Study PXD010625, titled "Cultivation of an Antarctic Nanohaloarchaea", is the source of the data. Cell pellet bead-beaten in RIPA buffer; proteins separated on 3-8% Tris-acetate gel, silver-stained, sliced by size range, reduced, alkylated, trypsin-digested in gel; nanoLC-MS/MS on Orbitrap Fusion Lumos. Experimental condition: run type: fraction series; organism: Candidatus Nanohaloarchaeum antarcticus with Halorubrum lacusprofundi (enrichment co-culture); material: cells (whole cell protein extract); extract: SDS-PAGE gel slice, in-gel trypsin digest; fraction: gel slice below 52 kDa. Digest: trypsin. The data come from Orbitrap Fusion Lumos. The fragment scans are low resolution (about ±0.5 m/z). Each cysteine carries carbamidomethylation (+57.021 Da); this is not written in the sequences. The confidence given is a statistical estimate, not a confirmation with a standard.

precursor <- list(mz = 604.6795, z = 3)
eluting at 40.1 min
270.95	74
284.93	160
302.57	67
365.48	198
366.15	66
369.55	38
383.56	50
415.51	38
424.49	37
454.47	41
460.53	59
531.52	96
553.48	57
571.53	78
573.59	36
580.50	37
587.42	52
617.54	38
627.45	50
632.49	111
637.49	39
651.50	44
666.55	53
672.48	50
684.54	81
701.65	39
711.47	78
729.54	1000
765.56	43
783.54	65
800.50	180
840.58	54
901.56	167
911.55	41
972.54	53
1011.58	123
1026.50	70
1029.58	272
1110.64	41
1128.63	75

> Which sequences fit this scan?
STLLGVLVGATAPTAGEVR - 99%

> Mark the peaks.
365.48: y7²⁺, 415.51: b4, 454.47: b5-H2O, 460.53: y4, 531.52: y5, 553.48: b6-H2O, 571.53: b6, 632.49: y6, 666.55: b7-H2O, 684.54: b7, 711.47: y7-H2O, 729.54: y7, 765.56: b8-H2O, 800.50: y8, 840.58: b9, 901.56: y9, 911.55: b10, 972.54: y10, 1011.58: y11-H2O, 1029.58: y11, 1110.64: y12-H2O, 1128.63: y12

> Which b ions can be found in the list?
b4, b6, b7, b9 and b10.

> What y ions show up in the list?
y4, y5, y6, y7, y8, y9, y10, y11 and y12.

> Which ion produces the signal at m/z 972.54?
The ion at m/z 972.54 is y10, corresponding to the last 10 residues (ATAPTAGEVR), charge 1+.